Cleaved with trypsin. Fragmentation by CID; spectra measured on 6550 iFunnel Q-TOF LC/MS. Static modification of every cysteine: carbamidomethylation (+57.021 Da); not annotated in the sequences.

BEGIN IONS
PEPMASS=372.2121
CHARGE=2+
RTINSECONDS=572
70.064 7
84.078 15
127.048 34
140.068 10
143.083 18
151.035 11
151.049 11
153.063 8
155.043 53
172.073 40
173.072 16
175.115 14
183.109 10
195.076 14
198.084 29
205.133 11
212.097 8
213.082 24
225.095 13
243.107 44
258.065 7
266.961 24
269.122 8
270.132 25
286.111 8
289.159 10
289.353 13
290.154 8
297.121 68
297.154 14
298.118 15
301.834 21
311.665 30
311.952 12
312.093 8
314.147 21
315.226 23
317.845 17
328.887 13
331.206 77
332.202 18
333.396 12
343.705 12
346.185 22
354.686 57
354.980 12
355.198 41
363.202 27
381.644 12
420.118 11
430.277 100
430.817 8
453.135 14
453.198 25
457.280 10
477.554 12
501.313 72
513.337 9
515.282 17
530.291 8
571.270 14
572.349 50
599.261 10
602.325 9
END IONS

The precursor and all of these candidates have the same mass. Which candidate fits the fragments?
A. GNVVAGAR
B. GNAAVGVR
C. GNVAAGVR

Final answer: B, GNAAVGVR.

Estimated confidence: 98%
Interpreted peaks: {"y(3)": 331.206, "y(4)": 430.277, "y(5)": 501.313, "y(6)": 572.349, "y(7) 2+": 343.705, "b(2)": 172.073, "b(3)": 243.107, "b(4)": 314.147, "b(2)-NH3": 155.043, "b(3)-H2O": 225.095, "b(4)-NH3": 297.121, "prec-H2O 2+": 363.202, "int(AA)": 143.083}